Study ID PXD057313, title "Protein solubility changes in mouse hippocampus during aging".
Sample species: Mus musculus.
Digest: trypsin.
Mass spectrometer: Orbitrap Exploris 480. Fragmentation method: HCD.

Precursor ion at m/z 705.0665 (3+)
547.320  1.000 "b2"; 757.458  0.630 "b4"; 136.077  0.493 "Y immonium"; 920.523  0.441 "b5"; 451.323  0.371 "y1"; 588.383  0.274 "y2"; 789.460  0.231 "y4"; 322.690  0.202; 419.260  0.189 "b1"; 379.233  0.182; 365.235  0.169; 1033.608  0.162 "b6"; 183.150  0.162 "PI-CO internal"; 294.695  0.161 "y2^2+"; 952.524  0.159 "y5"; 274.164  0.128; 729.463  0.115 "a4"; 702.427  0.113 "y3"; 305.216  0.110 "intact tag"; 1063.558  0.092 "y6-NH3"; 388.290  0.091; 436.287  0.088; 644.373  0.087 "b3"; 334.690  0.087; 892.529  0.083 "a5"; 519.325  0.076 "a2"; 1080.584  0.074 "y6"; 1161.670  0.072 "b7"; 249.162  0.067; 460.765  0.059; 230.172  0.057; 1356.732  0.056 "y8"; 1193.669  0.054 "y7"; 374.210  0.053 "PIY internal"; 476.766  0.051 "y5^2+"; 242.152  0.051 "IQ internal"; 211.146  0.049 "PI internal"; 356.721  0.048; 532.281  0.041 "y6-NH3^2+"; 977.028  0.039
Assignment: [TMTpro]-NQPIYIQYSNHK[TMTpro]
Estimated confidence: 99%
Mods: a TMTpro tag on the N-terminus and a TMTpro tag on K12; Theoretical neutral mass: 2112.1613 Da; Error: +7.7 ppm; Explained intensity: 82%; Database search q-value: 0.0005; From protein: Polypyrimidine tract-binding protein 2 (Ptbp2, Q91Z31); Organism: Mus musculus